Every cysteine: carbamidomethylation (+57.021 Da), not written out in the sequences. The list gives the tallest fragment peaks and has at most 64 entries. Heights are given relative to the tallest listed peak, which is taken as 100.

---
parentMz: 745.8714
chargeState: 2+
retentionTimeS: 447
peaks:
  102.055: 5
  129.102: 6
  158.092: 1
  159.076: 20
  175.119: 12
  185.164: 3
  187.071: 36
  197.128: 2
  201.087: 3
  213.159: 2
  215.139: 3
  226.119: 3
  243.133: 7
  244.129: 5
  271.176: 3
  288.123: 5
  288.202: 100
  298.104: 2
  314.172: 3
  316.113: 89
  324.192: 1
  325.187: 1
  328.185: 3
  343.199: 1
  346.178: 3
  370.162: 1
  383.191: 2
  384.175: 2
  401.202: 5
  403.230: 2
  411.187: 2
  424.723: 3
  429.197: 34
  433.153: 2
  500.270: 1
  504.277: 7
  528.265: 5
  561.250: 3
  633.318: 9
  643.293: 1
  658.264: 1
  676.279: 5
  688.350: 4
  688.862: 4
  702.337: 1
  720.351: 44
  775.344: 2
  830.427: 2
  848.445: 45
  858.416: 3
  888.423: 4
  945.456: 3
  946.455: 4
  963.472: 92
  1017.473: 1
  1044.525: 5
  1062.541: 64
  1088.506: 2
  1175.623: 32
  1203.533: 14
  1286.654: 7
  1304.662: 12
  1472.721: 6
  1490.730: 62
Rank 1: DAELVDKSETDLR
Confidence in the match: high, 99%
Modified residues: none
Chemical formula: C61H103N17O26
Bonds covered: 12 of 12
Residues the ladder does not order: none
Fragment assignments: y(1) 175.119; y(2) 288.202; y(3) 403.230; y(4) 504.277; y(5) 633.318; y(6) 720.351; y(7) 848.445; y(7)++ 424.723; y(8) 963.472; y(9) 1062.541; y(10) 1175.623; y(11) 1304.662; y(12)++ 688.350; b(2) 187.071; b(3) 316.113; b(4) 429.197; b(5) 528.265; b(6) 643.293; b(8) 858.416; b(10) 1088.506; b(11) 1203.533; y(1)-NH3 158.092; y(2)-NH3 271.176; y(6)-H2O 702.337; y(7)-H2O 830.427; y(8)-H2O 945.456; y(9)-H2O 1044.525; y(11)-H2O 1286.654; b(3)-H2O 298.104; b(4)-H2O 411.187; a(2) 159.076; a(4) 401.202; a(5) 500.270; parent 1490.730; int. LV-CO 185.164; int. AE 201.087; int. LV 213.159; int. EL-CO 215.139; int. EL 243.133; int. DK 244.129; int. AEL 314.172; int. LVD 328.185; int. VDK 343.199; int. SETD 433.153; E immonium 102.055

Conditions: Digestion protease: trypsin. Tandem mass spectra were obtained on Orbitrap Fusion Lumos.